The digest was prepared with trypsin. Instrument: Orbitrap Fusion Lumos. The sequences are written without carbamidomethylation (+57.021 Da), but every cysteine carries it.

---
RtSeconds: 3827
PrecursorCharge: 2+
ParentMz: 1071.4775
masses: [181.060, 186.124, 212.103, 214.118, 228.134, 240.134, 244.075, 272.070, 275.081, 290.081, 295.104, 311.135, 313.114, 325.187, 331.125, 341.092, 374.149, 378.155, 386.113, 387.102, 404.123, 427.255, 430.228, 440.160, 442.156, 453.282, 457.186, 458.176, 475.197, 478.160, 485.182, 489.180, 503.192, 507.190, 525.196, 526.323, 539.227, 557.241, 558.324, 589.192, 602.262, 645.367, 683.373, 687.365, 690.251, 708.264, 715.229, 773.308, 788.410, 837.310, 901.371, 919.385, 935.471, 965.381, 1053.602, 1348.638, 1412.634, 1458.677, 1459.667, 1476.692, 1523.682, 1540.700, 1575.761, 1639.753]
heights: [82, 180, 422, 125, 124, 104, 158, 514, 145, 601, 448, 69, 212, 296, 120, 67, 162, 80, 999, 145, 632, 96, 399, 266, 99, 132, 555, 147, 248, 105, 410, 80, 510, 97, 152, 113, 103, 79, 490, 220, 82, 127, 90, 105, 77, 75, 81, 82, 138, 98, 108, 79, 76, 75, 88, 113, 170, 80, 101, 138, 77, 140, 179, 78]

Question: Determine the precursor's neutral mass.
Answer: Neutral mass = 2 × (m/z − 1.00728) = 2140.940 Da.

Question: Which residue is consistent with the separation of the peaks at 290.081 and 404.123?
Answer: The match is asparagine (N): gap 114.042, residue mass 114.043.

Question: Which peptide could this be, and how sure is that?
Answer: ECNVVQSDQM[+15.9949]FTEKPNIS
Confidence: near certain, 99%

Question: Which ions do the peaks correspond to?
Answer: 186.124 int. NV-CO | 212.103 int. PN | 214.118 int. NV | 228.134 int. VQ | 272.070 b_2-H2O | 275.081 int. CN | 290.081 b_2 | 313.114 int. QSD-H2O | 325.187 int. PNI | 331.125 int. QSD | 374.149 int. CNV | 386.113 b_3-H2O | 387.102 b_3-NH3 | 404.123 b_3 | 430.228 y_4 | 453.282 int. KPNI | 475.197 a_4 | 478.160 int. SDQM[+15.9949] | 485.182 b_4-H2O | 503.192 b_4 | 558.324 y_5 | 602.262 b_5 | 687.365 y_6 | 788.410 y_7 | 935.471 y_8 | 1348.638 y_12-CH4SO | 1412.634 y_12 | 1476.692 y_13-CH4SO | 1523.682 y_13-NH3 | 1540.700 y_13 | 1575.761 y_14-CH4SO | 1639.753 y_14

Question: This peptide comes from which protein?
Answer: Uncharacterized protein (g.13270, A0A1B6F1L2, Cuerna arida), residues 123 to 140.